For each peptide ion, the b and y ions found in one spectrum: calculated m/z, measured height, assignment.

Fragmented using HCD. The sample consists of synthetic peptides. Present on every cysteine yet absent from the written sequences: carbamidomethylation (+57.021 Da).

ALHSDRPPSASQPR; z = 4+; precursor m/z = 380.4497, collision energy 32
(136.589, 9) y2(2+)
(175.119, 45) y1
(185.128, 3) b2
(272.172, 100) y2
(322.187, 20) b3
(340.677, 5) b6(2+)
(400.230, 10) y3
(409.219, 2) b4
(420.222, 2) y8(2+)
(437.730, 2) b8(2+)
(445.557, 5) y12(3+)
(481.246, 19) b9(2+)
(487.262, 11) y4
(498.273, 2) y9(2+)
(516.765, 9) b10(2+)
(558.299, 3) y5
(560.281, 6) b11(2+)
(599.302, 11) y11(2+)
(624.310, 2) b12(2+)
(645.331, 1) y6
(680.347, 4) b6
(839.437, 2) y8
(961.485, 2) b9

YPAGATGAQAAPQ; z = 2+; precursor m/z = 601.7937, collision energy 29
(147.076, 13) y1
(244.129, 100) y2
(315.166, 3) y3
(460.219, 1) b5
(689.325, 2) b8
(817.384, 4) b9
(888.421, 4) b10
(959.458, 7) b11

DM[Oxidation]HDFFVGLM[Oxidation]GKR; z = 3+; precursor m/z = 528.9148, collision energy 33
(175.119, 30) y1
(180.621, 1) y3(2+)
(254.139, 13) y4(2+)
(263.070, 6) b2
(303.214, 3) y2
(310.681, 13) y5(2+)
(331.616, 3) b5(2+)
(339.192, 31) y6(2+)
(360.235, 37) y3
(388.726, 13) y7(2+)
(400.129, 5) b3
(405.150, 6) b6(2+)
(454.684, 1) b7(2+)
(462.260, 5) y8(2+)
(483.195, 2) b8(2+)
(507.271, 52) y4
(515.155, 19) b4
(535.794, 5) y9(2+)
(593.308, 13) y10(2+)
(620.355, 15) y5
(661.837, 26) y11(2+)
(662.224, 54) b5
(677.376, 100) y6
(776.445, 19) y7
(809.292, 57) b6
(908.361, 6) b7
(923.513, 3) y8
(965.382, 21) b8
(1070.582, 4) y9
(1078.466, 2) b9
(1185.609, 2) y10

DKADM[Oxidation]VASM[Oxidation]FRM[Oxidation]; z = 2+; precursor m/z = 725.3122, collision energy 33
(166.053, 11) y1
(244.129, 93) b2
(315.166, 100) b3
(322.154, 14) y2
(430.193, 93) b4
(469.223, 21) y3
(577.229, 18) b5
(616.258, 14) y4
(642.789, 21) b11(2+)
(667.799, 21) y11(2+)
(676.297, 25) b6
(703.290, 54) y5
(747.334, 14) b7
(774.327, 100) y6
(873.396, 46) y7
(1020.431, 25) y8
(1135.458, 32) y9
(1206.495, 32) y10

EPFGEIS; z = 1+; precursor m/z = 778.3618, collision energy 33
(106.050, 9) y1
(219.134, 35) y2
(227.103, 29) b2
(431.193, 94) b4
(560.235, 100) b5
(649.319, 21) y6
(673.319, 35) b6

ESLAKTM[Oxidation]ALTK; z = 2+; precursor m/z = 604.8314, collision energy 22
(147.113, 36) y1
(217.082, 19) b2
(248.160, 64) y2
(330.166, 33) b3
(361.245, 6) y3
(401.203, 36) b4
(404.733, 6) y7(2+)
(432.282, 3) y4
(440.252, 25) y8(2+)
(496.794, 67) y9(2+)
(529.298, 11) b5
(531.779, 11) b10(2+)
(540.310, 100) y10(2+)
(579.317, 11) y5
(630.346, 6) b6
(680.365, 89) y6
(808.460, 67) y7
(848.418, 11) b8
(879.497, 64) y8
(961.502, 31) b9
(992.581, 6) y9
(1062.550, 28) b10

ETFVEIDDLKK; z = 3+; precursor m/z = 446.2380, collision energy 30
(147.113, 31) y1
(194.650, 8) y3(2+)
(231.098, 8) b2
(252.163, 7) y4(2+)
(275.208, 25) y2
(309.676, 16) y5(2+)
(366.219, 23) y6(2+)
(378.166, 3) b3
(388.292, 33) y3
(430.740, 20) y7(2+)
(477.234, 3) b4
(480.274, 41) y8(2+)
(503.319, 33) y4
(553.808, 10) y9(2+)
(618.346, 100) y5
(731.430, 87) y6
(860.472, 98) y7
(959.541, 21) y8

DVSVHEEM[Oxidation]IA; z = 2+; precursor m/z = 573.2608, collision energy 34
(203.139, 31) y2
(215.103, 52) b2
(302.135, 11) b3
(350.174, 2) y3
(398.677, 8) b7(2+)
(472.195, 6) b8(2+)
(538.262, 23) b5
(667.305, 26) b6
(745.319, 9) y6
(796.347, 97) b7
(931.419, 13) y8
(943.383, 100) b8
(1056.467, 2) b9

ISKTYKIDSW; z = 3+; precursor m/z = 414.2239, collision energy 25
(201.123, 8) b2
(205.097, 27) y1
(292.129, 10) y2
(329.218, 2) b3
(361.216, 1) b6(2+)
(407.156, 2) y3
(417.758, 2) b7(2+)
(430.266, 2) b4
(475.271, 8) b8(2+)
(518.787, 18) b9(2+)
(520.774, 8) y8(2+)
(564.290, 100) y9(2+)
(593.329, 3) b5
(648.335, 5) y5
(721.424, 5) b6
(811.398, 7) y6
(834.508, 1) b7
(912.446, 24) y7

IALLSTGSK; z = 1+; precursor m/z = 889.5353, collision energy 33
(147.113, 7) y1
(185.128, 44) b2
(234.145, 12) y2
(291.166, 32) y3
(298.213, 93) b3
(392.214, 71) y4
(411.297, 14) b4
(479.246, 100) y5
(498.329, 3) b5
(592.330, 53) y6
(599.376, 3) b6
(705.414, 42) y7
(776.451, 18) y8